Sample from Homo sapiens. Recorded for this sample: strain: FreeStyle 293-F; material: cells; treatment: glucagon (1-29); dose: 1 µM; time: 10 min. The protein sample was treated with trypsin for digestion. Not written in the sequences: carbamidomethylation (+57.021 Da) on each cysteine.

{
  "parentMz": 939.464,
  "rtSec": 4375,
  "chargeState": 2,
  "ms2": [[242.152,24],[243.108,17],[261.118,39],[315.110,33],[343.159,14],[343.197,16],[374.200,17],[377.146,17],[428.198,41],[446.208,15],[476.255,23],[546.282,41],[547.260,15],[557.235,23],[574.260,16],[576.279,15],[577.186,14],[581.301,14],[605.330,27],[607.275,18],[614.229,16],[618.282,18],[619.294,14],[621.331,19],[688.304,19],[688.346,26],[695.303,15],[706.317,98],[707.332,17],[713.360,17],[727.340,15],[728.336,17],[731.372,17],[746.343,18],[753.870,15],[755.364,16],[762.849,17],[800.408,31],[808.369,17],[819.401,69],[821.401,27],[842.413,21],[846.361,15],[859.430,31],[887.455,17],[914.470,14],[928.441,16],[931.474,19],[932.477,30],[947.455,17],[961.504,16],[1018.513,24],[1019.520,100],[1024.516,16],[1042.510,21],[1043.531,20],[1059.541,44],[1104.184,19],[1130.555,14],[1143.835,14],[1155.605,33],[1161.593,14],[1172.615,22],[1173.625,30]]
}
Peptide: IQFNDLQSLLCATLQN (prob. 99%)
Modified residues: only the fixed ones
Intensity explained: 53%
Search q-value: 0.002
Protein match: Importin subunit beta-1 (KPNB1, Q14974)
Residues: 575-590
Protein's organism: Homo sapiens
Measured neutral mass: 1876.913 Da
Assigned peaks: b2 242.152; y2-H2O 243.108; y2 261.118; internal-NDL 343.159; internal-TLQ 343.197; y3 374.200; internal-FND 377.146; y5 546.282; b5 618.282; y6-H2O 688.304; y6 706.317; b6-H2O 713.360; b6 731.372; y7 819.401; b7-NH3 842.413; b7 859.430; y8-H2O 914.470; b8-H2O 928.441; y8 932.477; y9 1019.520; b9-NH3 1042.510; b9 1059.541; y10-NH3 1130.555; b10-NH3 1155.605; b10 1172.615; b10 M+1 1173.625